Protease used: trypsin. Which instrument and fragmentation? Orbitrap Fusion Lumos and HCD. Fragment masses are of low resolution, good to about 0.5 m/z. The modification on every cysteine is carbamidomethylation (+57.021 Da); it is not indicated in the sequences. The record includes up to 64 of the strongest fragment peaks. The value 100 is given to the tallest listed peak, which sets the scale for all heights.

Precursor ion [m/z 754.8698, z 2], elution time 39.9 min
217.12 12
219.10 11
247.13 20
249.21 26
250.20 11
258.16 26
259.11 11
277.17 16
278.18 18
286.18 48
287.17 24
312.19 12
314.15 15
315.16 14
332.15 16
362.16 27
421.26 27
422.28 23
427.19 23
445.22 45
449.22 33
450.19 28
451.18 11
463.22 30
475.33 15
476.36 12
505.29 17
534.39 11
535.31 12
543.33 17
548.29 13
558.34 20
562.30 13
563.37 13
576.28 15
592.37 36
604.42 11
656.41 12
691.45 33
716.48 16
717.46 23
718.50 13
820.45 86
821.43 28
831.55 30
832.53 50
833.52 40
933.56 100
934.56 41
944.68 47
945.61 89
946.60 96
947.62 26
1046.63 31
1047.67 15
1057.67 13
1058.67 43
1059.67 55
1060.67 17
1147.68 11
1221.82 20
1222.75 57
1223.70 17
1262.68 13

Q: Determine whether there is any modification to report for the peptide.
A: No modifications to list.

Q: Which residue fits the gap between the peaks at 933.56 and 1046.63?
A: The difference is 113.07, which corresponds to leucine or isoleucine (L/I), residue mass 113.08.

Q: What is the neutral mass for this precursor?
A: Computed: 1507.725 Da. Method: (m/z − 1.00728) × 2.

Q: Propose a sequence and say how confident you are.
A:
* MDDTLIEVSNLMK 99%

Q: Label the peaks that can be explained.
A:
a(2): 219.10
b(2): 247.13
y(2): 278.18
b(3): 362.16
b(4)-18: 445.22
b(4): 463.22
y(4): 505.29
a(5): 548.29
b(5)-18: 558.34
b(5): 576.28
y(5): 592.37
y(6): 691.45
y(7): 820.45
y(7) isotope: 821.43
y(8): 933.56
y(8) isotope: 934.56
y(9): 1046.63
y(9) isotope: 1047.67
y(10): 1147.68
y(11): 1262.68

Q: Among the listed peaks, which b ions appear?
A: b2, b3, b4 and b5.

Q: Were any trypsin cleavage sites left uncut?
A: No.

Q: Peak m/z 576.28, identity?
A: That peak, m/z 576.28, is b(5): the first 5 residues (MDDTL), charge 1+.